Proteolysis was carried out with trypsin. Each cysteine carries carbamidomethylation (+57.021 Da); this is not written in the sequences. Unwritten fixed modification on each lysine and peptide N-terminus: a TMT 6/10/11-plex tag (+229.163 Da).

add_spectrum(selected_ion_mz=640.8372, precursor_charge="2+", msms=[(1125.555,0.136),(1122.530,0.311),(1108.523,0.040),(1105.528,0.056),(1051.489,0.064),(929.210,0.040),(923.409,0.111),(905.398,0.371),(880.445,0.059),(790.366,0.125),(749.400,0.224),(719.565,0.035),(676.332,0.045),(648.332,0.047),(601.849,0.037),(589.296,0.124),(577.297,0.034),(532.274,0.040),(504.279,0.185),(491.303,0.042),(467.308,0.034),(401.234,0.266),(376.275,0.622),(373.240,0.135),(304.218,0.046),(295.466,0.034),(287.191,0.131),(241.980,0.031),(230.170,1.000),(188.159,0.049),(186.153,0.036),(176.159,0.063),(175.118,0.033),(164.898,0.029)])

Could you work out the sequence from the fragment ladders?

For the precursor at m/z 640.8372 in charge state 2+, the neutral mass is 1279.660 Da.

y ladder from the C-terminus, baseline water + proton = 19.018:
y1 376.275: +357.257 = K(+229.16)
y2 491.303: +115.028 = D
y? 749.400: +258.097 = possibly E + E
y? 880.445: +131.045 = M
Spacing between the final y ion and MH+: 400.22 = tentatively G + N, after taking off the terminal +229.16, order unknown

Start at 1.007 (a proton) and follow the b series from the N-terminus:
b1 287.191: +286.184 = G with the terminal +229.16
b2 401.234: +114.043 = N
b3 532.274: +131.040 = M
b4 589.296: +57.022 = G
b5 676.332: +87.036 = S
b6 790.366: +114.034 = N
b7 905.398: +115.032 = D
Last b -> MH+ - H2O (whole peptide): 357.26 = K(+229.16)

Matched peptide: GNMGSNDK. Calculated mass: 1279.660 Da.

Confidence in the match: very high, 99%
Ion assignments:
230.170	tag ion
287.191	b_1
373.240	a_2
376.275	y_1
401.234	b_2
491.303	y_2
504.279	a_3
532.274	b_3
589.296	b_4
648.332	a_5
676.332	b_5
749.400	y_5
790.366	b_6
880.445	y_6
905.398	b_7